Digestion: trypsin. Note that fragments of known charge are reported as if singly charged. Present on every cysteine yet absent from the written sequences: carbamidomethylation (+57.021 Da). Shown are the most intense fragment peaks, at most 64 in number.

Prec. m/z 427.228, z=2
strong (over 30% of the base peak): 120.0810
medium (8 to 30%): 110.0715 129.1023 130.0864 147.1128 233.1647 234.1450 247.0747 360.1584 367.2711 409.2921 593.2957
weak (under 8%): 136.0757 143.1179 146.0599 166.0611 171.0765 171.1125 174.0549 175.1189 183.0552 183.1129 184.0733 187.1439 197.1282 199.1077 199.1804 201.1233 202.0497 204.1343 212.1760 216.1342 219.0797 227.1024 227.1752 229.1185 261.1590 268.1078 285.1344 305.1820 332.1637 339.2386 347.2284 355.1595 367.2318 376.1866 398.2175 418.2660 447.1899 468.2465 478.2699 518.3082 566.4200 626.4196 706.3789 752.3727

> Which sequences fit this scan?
{"FLDMISK": 0.99}

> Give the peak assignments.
{"147.1128": "y(1)", "234.1450": "y(2)", "347.2284": "y(3)", "478.2699": "y(4)", "593.2957": "y(5)", "706.3789": "y(6)", "261.1590": "b(2)", "376.1866": "b(3)", "129.1023": "y(1)-H2O", "130.0864": "y(1)-NH3", "216.1342": "y(2)-H2O", "233.1647": "a(2)", "183.1129": "internal IS-H2O", "201.1233": "internal IS", "219.0797": "internal DM-CO", "229.1185": "internal LD", "247.0747": "internal DM", "332.1637": "internal MIS", "360.1584": "internal LDM", "447.1899": "internal DMIS", "120.0810": "Imm-F"}